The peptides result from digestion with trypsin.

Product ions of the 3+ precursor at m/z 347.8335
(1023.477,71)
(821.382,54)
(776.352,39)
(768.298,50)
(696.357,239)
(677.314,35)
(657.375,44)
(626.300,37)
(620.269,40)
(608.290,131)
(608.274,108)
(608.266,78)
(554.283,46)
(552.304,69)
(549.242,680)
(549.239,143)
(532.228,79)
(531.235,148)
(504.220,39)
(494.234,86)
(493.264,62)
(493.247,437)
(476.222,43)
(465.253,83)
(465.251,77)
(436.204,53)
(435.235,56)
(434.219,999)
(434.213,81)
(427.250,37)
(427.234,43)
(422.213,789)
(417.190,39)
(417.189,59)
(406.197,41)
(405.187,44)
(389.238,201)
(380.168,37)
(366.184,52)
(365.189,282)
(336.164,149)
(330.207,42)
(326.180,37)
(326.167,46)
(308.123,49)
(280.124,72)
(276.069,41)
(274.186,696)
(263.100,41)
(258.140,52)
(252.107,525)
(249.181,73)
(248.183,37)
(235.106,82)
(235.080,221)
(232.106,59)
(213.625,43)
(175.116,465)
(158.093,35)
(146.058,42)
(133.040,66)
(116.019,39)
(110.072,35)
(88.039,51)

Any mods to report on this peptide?
Yes, list carbamidomethylation on C7.

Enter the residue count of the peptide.
9 residues in total.

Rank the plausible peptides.
#1 NHIGADC[Carbamidomethyl]VR (almost certain, 99%)

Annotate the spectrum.
* 175.116 = y1
* 274.186 = y2
* 434.219 = y3
* 549.242 = y4
* 620.269 = y5
* 677.314 = y6
* 252.107 = b2
* 365.189 = b3
* 422.213 = b4
* 493.247 = b5
* 608.274 = b6
* 768.298 = b7
* 158.093 = y1-NH3
* 417.190 = y3-NH3
* 531.235 = y4-H2O
* 235.080 = b2-NH3
* 405.187 = b4-NH3
* 476.222 = b5-NH3
* 465.253 = a5
* 88.039 = imm. D
* 110.072 = imm. H